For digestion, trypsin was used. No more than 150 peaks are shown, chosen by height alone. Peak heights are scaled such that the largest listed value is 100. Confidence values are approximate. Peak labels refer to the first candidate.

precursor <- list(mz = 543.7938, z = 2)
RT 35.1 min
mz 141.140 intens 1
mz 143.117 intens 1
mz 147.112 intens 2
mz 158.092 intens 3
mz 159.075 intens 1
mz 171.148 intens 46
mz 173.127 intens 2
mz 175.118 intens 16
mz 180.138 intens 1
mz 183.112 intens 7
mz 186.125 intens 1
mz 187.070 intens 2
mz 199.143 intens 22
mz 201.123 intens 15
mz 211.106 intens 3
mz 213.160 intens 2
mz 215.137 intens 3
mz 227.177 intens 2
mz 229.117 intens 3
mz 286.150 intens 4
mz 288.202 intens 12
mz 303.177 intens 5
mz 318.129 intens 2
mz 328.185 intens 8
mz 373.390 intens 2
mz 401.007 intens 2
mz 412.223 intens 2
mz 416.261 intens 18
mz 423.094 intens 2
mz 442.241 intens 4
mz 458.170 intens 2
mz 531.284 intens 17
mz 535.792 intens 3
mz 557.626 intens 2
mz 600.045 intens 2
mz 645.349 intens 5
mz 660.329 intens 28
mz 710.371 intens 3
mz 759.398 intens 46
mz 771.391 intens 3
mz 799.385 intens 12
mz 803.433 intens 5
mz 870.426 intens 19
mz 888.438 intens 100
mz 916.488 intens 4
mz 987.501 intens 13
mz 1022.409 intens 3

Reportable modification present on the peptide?
None.

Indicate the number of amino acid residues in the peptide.
The peptide has 9 residues.

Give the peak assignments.
| m/z | ion |
|---|---|
| 158.092 | y1-NH3 |
| 171.148 | a2 |
| 175.118 | y1 |
| 199.143 | b2 |
| 201.123 | int VE-CO |
| 211.106 | int VE-H2O |
| 229.117 | int VE |
| 286.150 | y2-NH3 |
| 303.177 | y2 |
| 328.185 | b3 |
| 416.261 | y3 |
| 531.284 | y4 |
| 660.329 | y5 |
| 759.398 | y6 |
| 870.426 | y7-H2O |
| 888.438 | y7 |
| 987.501 | y8 |

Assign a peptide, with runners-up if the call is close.
VVEVEDIQR
Estimated confidence: almost certain, 99%

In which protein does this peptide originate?
RuvB-like helicase (AT9943_LOCUS23344, A0A7G2FL66), residues 394 to 402 (not unique: other genes encoding it, 2).

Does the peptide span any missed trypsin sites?
The peptide contains none.

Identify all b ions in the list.
b2 and b3.

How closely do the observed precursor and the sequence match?
The theoretical value, m/z 543.7931, yields a relative error of +1.2 ppm.